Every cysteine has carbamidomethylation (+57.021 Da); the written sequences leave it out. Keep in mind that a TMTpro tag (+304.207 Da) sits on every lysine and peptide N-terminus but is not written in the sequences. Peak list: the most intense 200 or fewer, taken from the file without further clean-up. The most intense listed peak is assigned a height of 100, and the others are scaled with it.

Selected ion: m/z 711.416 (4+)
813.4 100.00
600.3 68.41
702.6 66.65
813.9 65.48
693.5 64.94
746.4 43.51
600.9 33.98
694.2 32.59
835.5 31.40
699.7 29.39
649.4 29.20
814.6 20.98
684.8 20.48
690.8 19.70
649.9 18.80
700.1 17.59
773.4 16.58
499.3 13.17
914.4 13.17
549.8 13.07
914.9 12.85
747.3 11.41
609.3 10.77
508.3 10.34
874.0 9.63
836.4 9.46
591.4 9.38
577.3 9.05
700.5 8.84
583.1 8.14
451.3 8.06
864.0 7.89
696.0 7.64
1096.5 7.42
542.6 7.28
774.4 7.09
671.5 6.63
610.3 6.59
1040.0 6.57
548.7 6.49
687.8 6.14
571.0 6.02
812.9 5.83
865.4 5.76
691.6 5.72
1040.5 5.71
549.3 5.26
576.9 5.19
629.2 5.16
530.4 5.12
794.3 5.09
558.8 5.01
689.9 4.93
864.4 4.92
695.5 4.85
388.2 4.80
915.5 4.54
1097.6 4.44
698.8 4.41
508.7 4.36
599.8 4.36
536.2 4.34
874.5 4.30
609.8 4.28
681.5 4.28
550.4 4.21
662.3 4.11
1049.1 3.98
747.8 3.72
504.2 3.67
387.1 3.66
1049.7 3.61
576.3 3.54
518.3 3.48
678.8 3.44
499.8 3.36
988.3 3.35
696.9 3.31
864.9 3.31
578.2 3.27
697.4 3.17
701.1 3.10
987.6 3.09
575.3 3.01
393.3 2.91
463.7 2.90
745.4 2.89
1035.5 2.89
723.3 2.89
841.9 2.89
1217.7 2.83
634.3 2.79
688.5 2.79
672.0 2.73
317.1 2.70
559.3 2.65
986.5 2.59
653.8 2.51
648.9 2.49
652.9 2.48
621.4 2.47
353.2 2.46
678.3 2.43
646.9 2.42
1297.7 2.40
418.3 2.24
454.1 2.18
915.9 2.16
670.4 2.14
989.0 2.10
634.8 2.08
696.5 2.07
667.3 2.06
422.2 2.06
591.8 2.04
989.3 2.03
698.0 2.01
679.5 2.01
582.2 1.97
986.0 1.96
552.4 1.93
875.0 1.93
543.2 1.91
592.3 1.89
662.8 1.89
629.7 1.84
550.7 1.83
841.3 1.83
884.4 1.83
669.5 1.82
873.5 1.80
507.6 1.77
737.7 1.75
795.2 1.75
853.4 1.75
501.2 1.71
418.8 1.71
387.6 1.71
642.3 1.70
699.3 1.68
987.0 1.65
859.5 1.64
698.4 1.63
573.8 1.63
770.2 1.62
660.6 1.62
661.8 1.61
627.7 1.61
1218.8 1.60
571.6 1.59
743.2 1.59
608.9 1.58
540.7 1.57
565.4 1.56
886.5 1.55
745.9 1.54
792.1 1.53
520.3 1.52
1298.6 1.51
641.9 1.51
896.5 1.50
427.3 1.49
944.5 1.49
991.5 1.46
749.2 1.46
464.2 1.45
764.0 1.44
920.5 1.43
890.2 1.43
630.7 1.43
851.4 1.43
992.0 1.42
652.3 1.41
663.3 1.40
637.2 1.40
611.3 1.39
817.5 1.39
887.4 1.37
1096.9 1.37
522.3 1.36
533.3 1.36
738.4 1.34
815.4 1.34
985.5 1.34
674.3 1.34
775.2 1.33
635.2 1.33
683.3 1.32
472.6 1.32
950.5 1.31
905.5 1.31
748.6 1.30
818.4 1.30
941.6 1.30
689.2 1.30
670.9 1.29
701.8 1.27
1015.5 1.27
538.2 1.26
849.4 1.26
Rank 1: GSSPLPTATTPKPLIPTEASIR, probability 90%
Modifications: only the fixed ones
Share of listed intensity explained: 22%
Bond coverage: 7 of 21
Protein match: Protein misato homolog 1 (MSTO1, Q9BUK6)
Position in protein: 141-162
Stretches of unproven order: G1-S3, P4-L5, P6-A8, P11-K12, P13-I15, P16-T17, E18-R22
Peaks accounted for:
575.3	y5
773.4	y7
813.4	y12^2
914.4	y14^2
700.1	y17^3
536.2	b3
746.4	b5
1217.7	b10
609.3	b10^2
874.0	b12^2
508.3	a3 or b8^2
649.4	b11-18^2 or b11-17^2
747.3	b5 iso1
774.4	y7 iso1
1218.8	b10 iso1

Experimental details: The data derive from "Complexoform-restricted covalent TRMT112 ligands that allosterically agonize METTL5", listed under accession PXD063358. Sampled organism(s): Homo sapiens. Conditions of this sample: strain: Ramos; material: cells; extract: streptavidin enrichment of probe-labelled proteins (protein-directed ABPP); method: TMT multiplex, MS3, Orbitrap; multiplexed conditions: DMSO or competitors FWG-1A, FWG-1B, FWG-2A, FWG-2B (50 µM, 3 h) followed by alkyne probes FWG-3A, FWG-3B, FWG-4A, FWG-4B (10 µM, 1 h); fraction: 09. Cleaved with trypsin. The method of fragmentation was CID. The fragment scans are low resolution (about ±0.5 m/z).